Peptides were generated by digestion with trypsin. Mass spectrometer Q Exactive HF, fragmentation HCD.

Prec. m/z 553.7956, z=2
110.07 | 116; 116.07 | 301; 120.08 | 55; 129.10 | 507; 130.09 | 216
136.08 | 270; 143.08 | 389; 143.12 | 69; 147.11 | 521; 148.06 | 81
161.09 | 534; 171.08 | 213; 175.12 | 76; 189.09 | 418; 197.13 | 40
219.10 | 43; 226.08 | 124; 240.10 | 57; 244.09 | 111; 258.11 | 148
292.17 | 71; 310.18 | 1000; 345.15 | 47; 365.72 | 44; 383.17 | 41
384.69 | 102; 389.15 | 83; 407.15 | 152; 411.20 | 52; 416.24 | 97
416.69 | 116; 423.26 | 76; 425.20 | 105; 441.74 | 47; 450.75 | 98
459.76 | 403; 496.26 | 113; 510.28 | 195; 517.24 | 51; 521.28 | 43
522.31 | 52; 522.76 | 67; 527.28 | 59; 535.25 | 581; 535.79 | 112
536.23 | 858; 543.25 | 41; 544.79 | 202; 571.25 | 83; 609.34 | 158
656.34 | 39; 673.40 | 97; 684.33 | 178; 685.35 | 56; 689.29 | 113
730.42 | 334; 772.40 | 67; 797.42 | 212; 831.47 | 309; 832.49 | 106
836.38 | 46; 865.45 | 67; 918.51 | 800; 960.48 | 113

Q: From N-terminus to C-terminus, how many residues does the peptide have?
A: 10 amino acid residues.

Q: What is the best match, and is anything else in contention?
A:
  STSTGHLIYK: 99%

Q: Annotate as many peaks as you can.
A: 110.07 -> immonium H; 129.10 -> y1-H2O+; 130.09 -> y1-NH3+; 136.08 -> immonium Y; 147.11 -> y1+; 161.09 -> a2+; 171.08 -> b2-H2O+; 189.09 -> b2+; 258.11 -> b3-H2O+; 292.17 -> y2-H2O+; 310.18 -> y2+; 365.72 -> y6++; 383.17 -> internal STGH; 416.24 -> y7++; 423.26 -> y3+; 450.75 -> y8-H2O++; 459.76 -> y8++; 510.28 -> y9++; 543.25 -> a6+; 544.79 -> precursor-H2O++; 571.25 -> b6+; 656.34 -> a7+; 673.40 -> y5+; 684.33 -> b7+; 730.42 -> y6+; 797.42 -> b8+; 831.47 -> y7+; 918.51 -> y8+; 960.48 -> b9+

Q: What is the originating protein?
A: Elongation factor 1-alpha (F2P81_023080, A0A6A4RWJ6), residues 21 to 30.

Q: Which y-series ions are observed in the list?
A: y1, y2, y3, y5, y6, y7, y8 and y9.